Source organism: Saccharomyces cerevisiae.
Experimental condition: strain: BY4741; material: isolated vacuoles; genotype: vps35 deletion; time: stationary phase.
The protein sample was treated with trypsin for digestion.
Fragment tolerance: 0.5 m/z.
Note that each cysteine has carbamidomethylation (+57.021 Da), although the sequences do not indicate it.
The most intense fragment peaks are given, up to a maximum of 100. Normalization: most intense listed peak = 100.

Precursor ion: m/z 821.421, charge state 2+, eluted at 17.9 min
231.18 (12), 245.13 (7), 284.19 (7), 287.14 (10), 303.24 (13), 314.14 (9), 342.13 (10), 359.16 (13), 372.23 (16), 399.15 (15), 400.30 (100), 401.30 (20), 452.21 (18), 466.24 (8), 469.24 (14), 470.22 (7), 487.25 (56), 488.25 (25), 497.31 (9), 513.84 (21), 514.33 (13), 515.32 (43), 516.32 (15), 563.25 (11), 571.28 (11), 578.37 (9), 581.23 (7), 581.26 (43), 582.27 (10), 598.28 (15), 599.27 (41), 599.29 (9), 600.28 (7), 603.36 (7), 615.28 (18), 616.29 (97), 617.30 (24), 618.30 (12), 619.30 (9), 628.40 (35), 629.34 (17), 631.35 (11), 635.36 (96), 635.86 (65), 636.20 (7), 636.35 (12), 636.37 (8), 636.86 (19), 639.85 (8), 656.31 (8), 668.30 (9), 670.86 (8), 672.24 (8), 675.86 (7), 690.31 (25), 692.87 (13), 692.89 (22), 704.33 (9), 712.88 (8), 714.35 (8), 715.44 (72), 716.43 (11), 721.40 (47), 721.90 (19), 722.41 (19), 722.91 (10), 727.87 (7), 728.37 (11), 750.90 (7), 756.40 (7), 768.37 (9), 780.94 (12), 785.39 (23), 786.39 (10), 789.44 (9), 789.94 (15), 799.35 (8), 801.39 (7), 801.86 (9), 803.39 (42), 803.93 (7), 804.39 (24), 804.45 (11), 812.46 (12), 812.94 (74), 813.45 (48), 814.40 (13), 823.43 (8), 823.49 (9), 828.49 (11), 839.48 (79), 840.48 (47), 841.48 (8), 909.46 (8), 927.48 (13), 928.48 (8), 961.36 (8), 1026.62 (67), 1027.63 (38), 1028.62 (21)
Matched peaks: y4 400.30; b6 616.29; y7 715.44; y10 1026.62; y12(2+) 635.86; b5 487.25; y14(2+) 721.40; y5 515.32; b6-17 599.27; y10 13C 1027.63; y6 628.40; b5 13C 488.25; b6 13C 617.30; y13(2+) 692.89; y10(2+) 513.84; y4 13C 401.30; y6 13C 629.34; b4 372.23; b6-18 598.28; y5 13C 516.32; b5-18 469.24; b9 927.48; y3 303.24; precursor-18(2+) 812.46; y7 13C 716.43; y8 828.49; y5-18 497.31; y11(2+) 578.37; b9 13C 928.48; b9-18 909.46
Rank 1: SLGNDEPTLSLDPVGK, 99%
Modified residues: none
Chemical formula: C70H116N18O27
Calculated monoisotopic mass: 1640.8257 Da
Cleavages seen: 11 of 15
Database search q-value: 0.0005
Source protein: Coatomer subunit beta' (SEC27, P41811)
Taxon: Saccharomyces cerevisiae